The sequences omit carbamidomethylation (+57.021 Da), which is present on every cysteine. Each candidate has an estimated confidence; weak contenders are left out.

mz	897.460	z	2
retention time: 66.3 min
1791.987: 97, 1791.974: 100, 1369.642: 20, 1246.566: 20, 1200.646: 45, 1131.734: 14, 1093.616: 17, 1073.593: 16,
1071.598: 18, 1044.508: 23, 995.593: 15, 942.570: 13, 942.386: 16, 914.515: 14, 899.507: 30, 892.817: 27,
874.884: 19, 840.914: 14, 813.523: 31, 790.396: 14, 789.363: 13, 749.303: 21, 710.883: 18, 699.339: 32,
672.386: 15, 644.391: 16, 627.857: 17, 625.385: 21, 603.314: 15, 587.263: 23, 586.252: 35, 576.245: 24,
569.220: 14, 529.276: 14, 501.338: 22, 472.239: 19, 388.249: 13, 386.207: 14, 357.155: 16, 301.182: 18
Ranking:
* VDMTFEEEAQLLQLK | confident, 99%
Modified residues: none
Elemental formula: C79H128N18O27S
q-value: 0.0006
Protein match: Peptidyl-prolyl cis-trans isomerase FKBP8 (FKBP8, Q14318)
Residues: 257-271
Peak annotations:
1791.987: 97 = n/a, 1791.974: 100 = n/a, 1369.642: 20 = n/a, 1246.566: 20 = n/a, 1200.646: 45 = y10+, 1131.734: 14 = n/a, 1093.616: 17 = n/a, 1073.593: 16 = n/a,
1071.598: 18 = y9+, 1044.508: 23 = n/a, 995.593: 15 = n/a, 942.570: 13 = y8+, 942.386: 16 = n/a, 914.515: 14 = n/a, 899.507: 30 = n/a, 892.817: 27 = n/a,
874.884: 19 = n/a, 840.914: 14 = n/a, 813.523: 31 = y7+, 790.396: 14 = y13++, 789.363: 13 = n/a, 749.303: 21 = n/a, 710.883: 18 = n/a, 699.339: 32 = n/a,
672.386: 15 = n/a, 644.391: 16 = n/a, 627.857: 17 = n/a, 625.385: 21 = n/a, 603.314: 15 = n/a, 587.263: 23 = n/a, 586.252: 35 = n/a, 576.245: 24 = b5-H2O+,
569.220: 14 = n/a, 529.276: 14 = n/a, 501.338: 22 = y4+, 472.239: 19 = n/a, 388.249: 13 = y3+, 386.207: 14 = n/a, 357.155: 16 = n/a, 301.182: 18 = n/a

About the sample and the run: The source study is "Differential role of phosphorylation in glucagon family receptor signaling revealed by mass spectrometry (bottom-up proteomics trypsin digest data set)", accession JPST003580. Sample: Homo sapiens. Experimental condition: strain: FreeStyle 293-F; material: cells; treatment: biotinylated GCGR agonist; dose: 1 µM; time: 10 min. Protease: trypsin.